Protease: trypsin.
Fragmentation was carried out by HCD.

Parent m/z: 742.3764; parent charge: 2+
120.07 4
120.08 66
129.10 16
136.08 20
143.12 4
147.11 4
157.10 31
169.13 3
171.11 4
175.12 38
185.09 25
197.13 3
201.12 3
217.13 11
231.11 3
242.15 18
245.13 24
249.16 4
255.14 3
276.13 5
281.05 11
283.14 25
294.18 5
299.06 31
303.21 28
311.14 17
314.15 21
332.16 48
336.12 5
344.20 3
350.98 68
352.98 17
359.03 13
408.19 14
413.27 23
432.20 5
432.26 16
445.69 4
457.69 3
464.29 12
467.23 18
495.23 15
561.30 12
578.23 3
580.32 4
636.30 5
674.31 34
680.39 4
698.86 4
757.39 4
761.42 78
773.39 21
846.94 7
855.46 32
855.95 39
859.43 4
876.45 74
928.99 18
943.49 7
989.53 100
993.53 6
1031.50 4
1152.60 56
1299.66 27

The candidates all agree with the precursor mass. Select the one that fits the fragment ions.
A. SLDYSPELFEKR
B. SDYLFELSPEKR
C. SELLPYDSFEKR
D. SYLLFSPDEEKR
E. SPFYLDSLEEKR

E, that is, SPFYLDSLEEKR.

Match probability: 0.99
Fragment annotation: 989.53: y8; 761.42: y6; 876.45: y7; 120.08: F immonium; 1152.60: y9; 332.16: b3; 175.12: y1; 157.10: a2; 303.21: y2; 1299.66: y10; 185.09: b2; 283.14: internal FY-CO; 245.13: internal PF; 314.15: b3-H2O; 136.08: Y immonium; 467.23: a4; 311.14: internal FY; 432.26: y3; 495.23: b4; 408.19: internal PFY; 561.30: y4; 217.13: internal PF-CO; 636.30: internal PFYLD; 859.43: y7-NH3; 698.86: y11++; 201.12: internal SL